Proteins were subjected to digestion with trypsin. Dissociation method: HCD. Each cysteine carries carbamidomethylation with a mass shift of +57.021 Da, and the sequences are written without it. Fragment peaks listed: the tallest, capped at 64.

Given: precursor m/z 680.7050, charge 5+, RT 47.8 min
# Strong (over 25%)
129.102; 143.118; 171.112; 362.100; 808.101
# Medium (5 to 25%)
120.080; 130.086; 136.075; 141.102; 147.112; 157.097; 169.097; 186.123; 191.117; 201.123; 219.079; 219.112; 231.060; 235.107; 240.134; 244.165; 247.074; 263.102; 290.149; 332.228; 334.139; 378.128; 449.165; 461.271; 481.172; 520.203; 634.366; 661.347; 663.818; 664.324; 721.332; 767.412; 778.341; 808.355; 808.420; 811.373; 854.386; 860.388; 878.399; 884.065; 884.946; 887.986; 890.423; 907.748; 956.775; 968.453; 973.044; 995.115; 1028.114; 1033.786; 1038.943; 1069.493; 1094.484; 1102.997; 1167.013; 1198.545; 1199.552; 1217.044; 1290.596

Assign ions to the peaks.
147.112 → y1
332.228 → y3
461.271 → y4
661.347 → y6
808.420 → y7
968.453 → y8
1069.493 → y9
1198.545 → y10
663.818 → y11++
721.332 → y12++
878.399 → y15++
1167.013 → y19++
778.341 → y19+++
860.388 → y21+++
884.065 → y22+++
907.748 → y23+++
956.775 → y24+++
995.115 → y25+++
171.112 → b2
129.102 → y1-H2O
130.086 → y1-NH3
143.118 → a2
186.123 → GK internal
191.117 → FA-CO internal
219.079 → MD-CO internal
219.112 → FA internal
231.060 → DD internal
235.107 → DF-CO internal
247.074 → MD internal
263.102 → DF internal
290.149 → FAA internal
334.139 → DFA internal
362.100 → MDD internal
378.128 → DDF internal
449.165 → KCC internal
520.203 → CCKA internal
120.080 → immonium F
664.324 → y11++ 13C
1199.552 → y10 13C

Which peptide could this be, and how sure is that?
AVMDDFAAFVEKCCKADDKETCFAEEGKK
Match probability: 0.99

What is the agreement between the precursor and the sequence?
The calculated m/z is 680.7058, so the error is -1.2 ppm.

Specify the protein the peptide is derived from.
Albumin (ALB, P02768), residues 570 to 598.

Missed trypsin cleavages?
4, namely after K12, K15, K19 and K28.

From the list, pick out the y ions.
y1, y3, y4, y6, y7, y8, y9, y10, y11, y12, y15, y19, y21, y22, y23, y24 and y25.